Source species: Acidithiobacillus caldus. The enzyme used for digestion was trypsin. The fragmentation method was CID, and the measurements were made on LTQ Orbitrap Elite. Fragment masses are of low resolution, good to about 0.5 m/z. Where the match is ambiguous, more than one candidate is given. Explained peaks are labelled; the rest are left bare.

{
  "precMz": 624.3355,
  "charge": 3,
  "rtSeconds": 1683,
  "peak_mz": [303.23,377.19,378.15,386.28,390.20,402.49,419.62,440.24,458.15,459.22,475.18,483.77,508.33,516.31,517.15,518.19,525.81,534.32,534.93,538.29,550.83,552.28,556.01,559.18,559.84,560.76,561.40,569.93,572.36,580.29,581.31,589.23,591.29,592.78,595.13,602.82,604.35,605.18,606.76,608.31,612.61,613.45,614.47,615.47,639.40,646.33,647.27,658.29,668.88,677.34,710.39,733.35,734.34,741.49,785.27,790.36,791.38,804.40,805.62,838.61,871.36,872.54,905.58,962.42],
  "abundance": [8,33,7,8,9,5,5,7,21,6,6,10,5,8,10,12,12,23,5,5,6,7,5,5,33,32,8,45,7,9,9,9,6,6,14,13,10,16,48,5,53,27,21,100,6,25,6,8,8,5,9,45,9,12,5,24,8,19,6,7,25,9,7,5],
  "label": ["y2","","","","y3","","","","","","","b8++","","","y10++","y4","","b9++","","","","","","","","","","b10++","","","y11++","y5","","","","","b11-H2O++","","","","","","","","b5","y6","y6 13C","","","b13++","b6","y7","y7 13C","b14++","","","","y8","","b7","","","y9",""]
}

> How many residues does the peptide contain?
17 amino acid residues.

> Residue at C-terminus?
It is arginine (R).

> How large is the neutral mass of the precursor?
Neutral mass = 3 × (m/z − 1.00728) = 1869.985 Da.

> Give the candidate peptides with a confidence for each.
LRQQLAQQTASGAQSQR
How sure: confident, 99%

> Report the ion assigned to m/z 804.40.
m/z 804.40: y8, the last 8 residues (ASGAQSQR), charge 1+.

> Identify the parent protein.
OmpA-like domain-containing protein (BAE27_07260, A0A1E7YMX5), residues 121 to 137.

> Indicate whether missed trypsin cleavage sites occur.
n = 1; after R2.